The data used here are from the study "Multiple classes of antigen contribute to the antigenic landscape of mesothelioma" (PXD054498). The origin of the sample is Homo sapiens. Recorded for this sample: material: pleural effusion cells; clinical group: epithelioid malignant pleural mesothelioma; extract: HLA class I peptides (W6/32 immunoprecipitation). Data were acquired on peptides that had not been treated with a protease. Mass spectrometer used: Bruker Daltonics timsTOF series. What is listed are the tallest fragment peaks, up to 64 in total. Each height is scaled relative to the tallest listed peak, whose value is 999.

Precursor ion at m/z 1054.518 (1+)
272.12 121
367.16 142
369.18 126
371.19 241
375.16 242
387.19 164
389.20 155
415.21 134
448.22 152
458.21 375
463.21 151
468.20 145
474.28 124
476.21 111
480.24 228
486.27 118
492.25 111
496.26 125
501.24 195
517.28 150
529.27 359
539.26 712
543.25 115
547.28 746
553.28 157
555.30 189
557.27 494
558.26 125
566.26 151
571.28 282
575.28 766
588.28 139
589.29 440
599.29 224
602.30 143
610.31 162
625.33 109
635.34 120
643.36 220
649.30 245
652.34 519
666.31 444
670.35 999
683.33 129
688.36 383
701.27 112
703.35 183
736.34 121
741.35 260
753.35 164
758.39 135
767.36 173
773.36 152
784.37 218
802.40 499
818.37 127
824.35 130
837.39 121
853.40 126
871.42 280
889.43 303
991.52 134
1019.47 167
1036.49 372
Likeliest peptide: VTTSWLNSF - 99%
Calculated monoisotopic mass: 1053.5131 Da | Cleavages seen: 6 of 8 | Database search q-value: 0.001 | From protein: UBX domain-containing protein 8 (UBXN8, O00124) | Protein's organism: Homo sapiens | Neutral mass: 1053.511 Da | Order not fixed by the main ion series: V1-T3
Assigned peaks:
367.16 → y3
371.19 → b4-H2O
375.16 → internal TSW
387.19 → internal SWL
389.20 → b4
463.21 → y4-NH3
476.21 → internal TTSW
480.24 → y4
501.24 → internal SWLN
547.28 → a5
557.27 → b5-H2O
575.28 → b5
649.30 → y5-NH3
666.31 → y5
670.35 → b6-H2O
688.36 → b6
753.35 → y6
802.40 → b7
837.39 → y7-NH3
871.42 → b8-H2O
889.43 → b8
1036.49 → precursor-H2O